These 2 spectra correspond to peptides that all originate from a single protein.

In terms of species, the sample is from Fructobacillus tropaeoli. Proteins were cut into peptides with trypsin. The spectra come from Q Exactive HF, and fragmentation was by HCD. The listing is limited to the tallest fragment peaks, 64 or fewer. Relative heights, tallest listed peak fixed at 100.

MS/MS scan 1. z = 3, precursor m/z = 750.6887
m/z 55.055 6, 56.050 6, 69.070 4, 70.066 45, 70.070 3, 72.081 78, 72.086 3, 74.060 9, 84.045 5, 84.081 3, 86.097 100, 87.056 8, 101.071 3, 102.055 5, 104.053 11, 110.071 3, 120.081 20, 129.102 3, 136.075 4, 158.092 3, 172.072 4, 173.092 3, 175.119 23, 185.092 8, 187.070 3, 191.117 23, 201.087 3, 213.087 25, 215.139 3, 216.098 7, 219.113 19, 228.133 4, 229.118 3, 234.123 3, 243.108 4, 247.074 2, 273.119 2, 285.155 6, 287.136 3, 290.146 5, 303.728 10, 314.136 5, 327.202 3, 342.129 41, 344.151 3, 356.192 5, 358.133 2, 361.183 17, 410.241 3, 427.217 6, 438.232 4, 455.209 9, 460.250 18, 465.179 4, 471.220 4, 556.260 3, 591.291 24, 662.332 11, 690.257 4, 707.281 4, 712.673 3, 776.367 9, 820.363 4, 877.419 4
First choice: AFMDAGNLVPDEITNAMVADR, 99%
What each peak is:
| m/z | ion |
|---|---|
| 175.119 | y1 |
| 290.146 | y2 |
| 361.183 | y3 |
| 460.250 | y4 |
| 591.291 | y5 |
| 662.332 | y6 |
| 776.367 | y7 |
| 877.419 | y8 |
| 219.113 | b2 |
| 465.179 | b4 |
| 707.281 | b7 |
| 820.363 | b8 |
| 158.092 | y1-NH3 |
| 273.119 | y2-NH3 |
| 690.257 | b7-NH3 |
| 191.117 | a2 |
| 172.072 | internal-GN |
| 185.092 | internal-PD-CO |
| 187.070 | internal-DA |
| 213.087 | internal-PD |
| 215.139 | internal-IT |
| 216.098 | internal-TN |
| 228.133 | internal-NL |
| 243.108 | internal-AGN |
| 247.074 | internal-MD |
| 285.155 | internal-GNL |
| 287.136 | internal-TNA |
| 327.202 | internal-NLV |
| 342.129 | internal-PDE |
| 356.192 | internal-AGNL |
| 358.133 | internal-DAGN |
| 556.260 | internal-PDEIT |
| 70.066 | immonium P |
| 72.081 | immonium V |
| 74.060 | immonium T |
| 84.045 | immonium E-H2O |
| 86.097 | immonium L/I |
| 87.056 | immonium N |
| 102.055 | immonium E |
| 104.053 | immonium M |
| 120.081 | immonium F |

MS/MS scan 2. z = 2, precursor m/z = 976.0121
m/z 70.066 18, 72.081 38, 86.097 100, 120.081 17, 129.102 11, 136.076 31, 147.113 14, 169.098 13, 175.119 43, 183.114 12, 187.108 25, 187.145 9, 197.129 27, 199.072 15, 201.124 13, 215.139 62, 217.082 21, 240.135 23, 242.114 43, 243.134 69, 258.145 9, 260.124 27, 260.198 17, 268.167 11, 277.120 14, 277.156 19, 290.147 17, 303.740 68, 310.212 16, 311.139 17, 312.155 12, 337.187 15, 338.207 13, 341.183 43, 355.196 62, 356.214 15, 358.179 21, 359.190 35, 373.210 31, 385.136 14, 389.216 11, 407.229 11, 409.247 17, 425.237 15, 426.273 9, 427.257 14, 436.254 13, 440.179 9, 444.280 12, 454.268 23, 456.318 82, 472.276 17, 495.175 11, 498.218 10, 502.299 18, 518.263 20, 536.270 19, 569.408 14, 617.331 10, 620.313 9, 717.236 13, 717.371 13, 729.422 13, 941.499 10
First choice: VSATLYFEVPDQVLVDR, 99%
What each peak is:
| m/z | ion |
|---|---|
| 175.119 | y1 |
| 290.147 | y2 |
| 389.216 | y3 |
| 502.299 | y4 |
| 729.422 | y6 |
| 941.499 | y8 |
| 187.108 | b2 |
| 258.145 | b3 |
| 359.190 | b4 |
| 472.276 | b5 |
| 169.098 | b2-H2O |
| 240.135 | b3-H2O |
| 341.183 | b4-H2O |
| 454.268 | b5-H2O |
| 617.331 | b6-H2O |
| 444.280 | a5 |
| 242.114 | internal-SAT-H2O |
| 260.124 | internal-SAT |
| 312.155 | internal-VPD |
| 373.210 | internal-SATL |
| 427.257 | internal-VLVD |
| 440.179 | internal-YFE |
| 70.066 | immonium P |
| 72.081 | immonium V |
| 86.097 | immonium L/I |
| 120.081 | immonium F |
| 136.076 | immonium Y |

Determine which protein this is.
Adenylate kinase (adk, A0A3F3H3X8).

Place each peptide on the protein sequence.
AFMDAGNLVPDEITNAMVADR (53-73), VSATLYFEVPDQVLVDR (110-126).

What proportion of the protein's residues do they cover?
covered=38; length=188 residues; coverage=20%